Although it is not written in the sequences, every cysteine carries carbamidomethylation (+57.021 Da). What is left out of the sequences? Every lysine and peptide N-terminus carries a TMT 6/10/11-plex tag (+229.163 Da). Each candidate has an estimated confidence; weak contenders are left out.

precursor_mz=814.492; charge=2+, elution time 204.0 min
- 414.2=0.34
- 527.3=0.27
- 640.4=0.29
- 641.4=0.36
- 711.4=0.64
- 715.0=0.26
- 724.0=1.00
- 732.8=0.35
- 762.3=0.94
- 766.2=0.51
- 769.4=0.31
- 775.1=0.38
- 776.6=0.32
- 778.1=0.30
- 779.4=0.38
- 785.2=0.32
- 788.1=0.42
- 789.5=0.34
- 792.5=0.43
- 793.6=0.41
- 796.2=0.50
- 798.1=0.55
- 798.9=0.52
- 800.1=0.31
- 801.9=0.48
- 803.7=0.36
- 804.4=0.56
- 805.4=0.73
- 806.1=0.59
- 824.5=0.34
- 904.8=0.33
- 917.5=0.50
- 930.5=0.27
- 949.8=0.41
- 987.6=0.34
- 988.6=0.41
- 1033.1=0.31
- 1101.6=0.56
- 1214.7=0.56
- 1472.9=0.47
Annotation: 640.4 = y3+ +TKY, 711.4 = y4+ +A, 824.5 = y5+ +I, 987.6 = y6+ +Y, 1101.6 = y7+ +N, 1214.7 = y8+ +L, 414.2 = b2+ +AI, 527.3 = b3+ +L, 641.4 = b4+ +N, 804.4 = b5+ +Y, 917.5 = b6+ +I, 988.6 = b7+ +A, 715.0 = b9-H2O++, 805.4 = p-H2O++
Rank 1: AILNYIATKY
ID confidence: 0.99
Mods: only the fixed ones
Intensity explained: 35%
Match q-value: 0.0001

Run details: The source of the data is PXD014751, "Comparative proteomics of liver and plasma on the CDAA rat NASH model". Species sampled: Rattus norvegicus. The sample: strain: Han Wistar (RjHan:WI); time: 12 weeks on diet; diet: CDAA and CSAA animals mixed in one TMT plex. Peptides were generated by digestion with trypsin. Acquisition: CID on Orbitrap Fusion Lumos. The fragment scans are low resolution (about ±0.5 m/z).